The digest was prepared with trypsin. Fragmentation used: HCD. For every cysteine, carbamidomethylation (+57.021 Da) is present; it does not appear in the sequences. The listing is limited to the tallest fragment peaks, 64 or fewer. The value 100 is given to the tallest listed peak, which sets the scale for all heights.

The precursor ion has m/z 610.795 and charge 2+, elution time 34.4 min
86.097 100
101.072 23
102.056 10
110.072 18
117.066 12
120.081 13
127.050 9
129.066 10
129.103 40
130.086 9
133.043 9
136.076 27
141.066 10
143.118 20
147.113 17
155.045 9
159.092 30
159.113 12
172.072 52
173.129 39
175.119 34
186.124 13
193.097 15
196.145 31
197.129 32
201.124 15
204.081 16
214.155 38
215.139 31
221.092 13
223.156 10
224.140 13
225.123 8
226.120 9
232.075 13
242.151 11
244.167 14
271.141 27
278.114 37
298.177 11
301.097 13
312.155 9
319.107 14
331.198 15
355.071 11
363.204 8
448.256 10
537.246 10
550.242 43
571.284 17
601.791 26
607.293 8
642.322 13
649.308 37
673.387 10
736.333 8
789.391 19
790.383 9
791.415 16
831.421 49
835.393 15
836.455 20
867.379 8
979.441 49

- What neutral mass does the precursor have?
  Neutral mass: 1219.575 Da; formula: (m/z − 1.00728) × 2.

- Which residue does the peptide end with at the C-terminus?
  R = arginine.

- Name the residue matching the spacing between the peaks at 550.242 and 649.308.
  That is a gap of 99.066, so it matches valine (V) (residue mass 99.068).

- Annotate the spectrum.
  immonium L/I (86.097) | a1 (101.072) | immonium C(cam) (133.043) | immonium W (159.092) | y1 (175.119) | a2 (214.155) | b2-H2O (224.140) | b2-NH3 (225.123) | b2 (242.151) | y4 (550.242) | precursor-H2O(2+) (601.791) | y5 (649.308) | y6 (835.393) | y8 (979.441)

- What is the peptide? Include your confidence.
  QLGSWVTCNR
Match probability: 99%

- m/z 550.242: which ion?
  The ion at m/z 550.242 is y4, corresponding to the last 4 residues (TCNR), charge 1+.